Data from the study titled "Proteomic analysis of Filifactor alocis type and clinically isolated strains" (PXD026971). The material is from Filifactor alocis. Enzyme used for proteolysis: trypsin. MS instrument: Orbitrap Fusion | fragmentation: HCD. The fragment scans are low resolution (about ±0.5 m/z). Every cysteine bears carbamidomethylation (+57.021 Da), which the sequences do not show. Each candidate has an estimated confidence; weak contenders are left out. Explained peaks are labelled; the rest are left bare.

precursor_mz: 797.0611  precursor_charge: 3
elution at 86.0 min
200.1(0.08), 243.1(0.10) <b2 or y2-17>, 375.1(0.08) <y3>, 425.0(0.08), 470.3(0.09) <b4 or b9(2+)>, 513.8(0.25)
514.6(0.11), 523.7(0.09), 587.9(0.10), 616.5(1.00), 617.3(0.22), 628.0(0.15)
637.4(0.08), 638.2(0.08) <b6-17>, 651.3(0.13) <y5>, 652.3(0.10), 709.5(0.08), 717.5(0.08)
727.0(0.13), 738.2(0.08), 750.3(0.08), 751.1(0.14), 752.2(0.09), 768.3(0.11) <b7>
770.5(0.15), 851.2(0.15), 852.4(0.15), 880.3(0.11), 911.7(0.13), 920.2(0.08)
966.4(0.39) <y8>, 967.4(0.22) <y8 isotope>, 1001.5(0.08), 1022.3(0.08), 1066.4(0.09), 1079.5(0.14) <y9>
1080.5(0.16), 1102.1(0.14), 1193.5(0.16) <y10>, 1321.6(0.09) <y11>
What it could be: {"QNNIANINGEQNIDTVFEDIK": "99%"}
Chemical formula: C101H161N29O38 | Theoretical neutral mass: 2388.1557 Da | Intensity explained: 27% | Backbone bonds with an ion: 7 of 20 | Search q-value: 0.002 | Residues the ladder does not order: Q1-I7, N8-E10, D14-V16, F17-E18, D19-K21